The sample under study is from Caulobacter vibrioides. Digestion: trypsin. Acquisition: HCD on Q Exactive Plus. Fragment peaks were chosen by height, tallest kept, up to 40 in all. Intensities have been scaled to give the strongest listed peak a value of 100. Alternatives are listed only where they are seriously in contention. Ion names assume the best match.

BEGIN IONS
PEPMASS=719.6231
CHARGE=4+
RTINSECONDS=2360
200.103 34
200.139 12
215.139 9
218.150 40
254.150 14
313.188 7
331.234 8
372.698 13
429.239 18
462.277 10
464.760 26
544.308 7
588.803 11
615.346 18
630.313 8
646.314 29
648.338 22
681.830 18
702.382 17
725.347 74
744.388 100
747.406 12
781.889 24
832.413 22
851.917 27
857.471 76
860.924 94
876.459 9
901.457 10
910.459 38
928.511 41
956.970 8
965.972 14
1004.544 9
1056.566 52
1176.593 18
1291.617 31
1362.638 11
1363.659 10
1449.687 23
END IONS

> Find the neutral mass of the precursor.
The calculation (m/z − 1.00728) × 4 returns 2874.463 Da.

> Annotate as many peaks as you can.
218.150 y2 +AK, 331.234 y3 +I, 462.277 y4 +M, 648.338 y6 +GE, 747.406 y7 +V, 1004.544 y9 +KE, 1176.593 y11 +GD, 588.803 y11++, 1291.617 y12 +N(+0.98), 646.314 y12++, 681.830 y13++ +A, 1449.687 y14 +S, 725.347 y14++, 781.889 y15++ +I, 832.413 y16++ +T, 860.924 y17++ +G, 910.459 y18++ +V, 544.308 b5, 615.346 b6 +A, 744.388 b7 +E, 372.698 b7++, 857.471 b8 +I, 429.239 b8++, 928.511 b9 +A, 464.760 b9++, 1056.566 b10 +Q, 200.139 y2-H2O, 851.917 y17-H2O++, 901.457 y18-H2O++, 965.972 y19-NH3++, 200.103 internal AQ, 215.139 internal TI, 313.188 internal IAQ

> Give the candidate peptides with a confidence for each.
  KVTTNAEIAQVGTISAN(+0.98)GDKEVGEMIAK 0.99